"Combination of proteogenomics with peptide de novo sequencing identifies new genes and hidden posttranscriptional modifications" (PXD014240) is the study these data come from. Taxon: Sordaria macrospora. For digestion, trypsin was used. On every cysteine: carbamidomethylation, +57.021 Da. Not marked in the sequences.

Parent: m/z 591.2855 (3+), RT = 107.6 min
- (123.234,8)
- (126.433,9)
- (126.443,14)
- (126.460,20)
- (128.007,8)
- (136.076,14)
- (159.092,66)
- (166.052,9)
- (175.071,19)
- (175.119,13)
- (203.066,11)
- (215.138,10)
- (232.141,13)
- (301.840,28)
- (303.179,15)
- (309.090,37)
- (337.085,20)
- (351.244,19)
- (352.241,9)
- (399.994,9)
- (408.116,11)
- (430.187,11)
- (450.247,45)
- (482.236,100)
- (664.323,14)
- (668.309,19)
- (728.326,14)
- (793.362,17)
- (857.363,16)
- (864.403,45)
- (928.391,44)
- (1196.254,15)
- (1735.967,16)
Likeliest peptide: SDGGLITTVAEMM(+15.99)FAGR (possible); or SDGGLITTVAEM(+15.99)MFAGR (possible)
The fragments leave the site open.
Protein: Phosphoribosylformylglycinamidine synthase (SMACR_03769, A0A8S8ZIR4); Protein positions: 928-944; Species: Sordaria macrospora; Observed mass: 1770.835 Da
Labelled peaks, assuming the first: 175.071 a2, 175.119 y1, 203.066 b2, 232.141 y2, 303.179 y3, 430.187 b5, 450.247 y4, 664.323 y6-CH4SO, 728.326 y6, 793.362 y7-CH4SO, 857.363 y7, 864.403 y8-CH4SO, 928.391 y8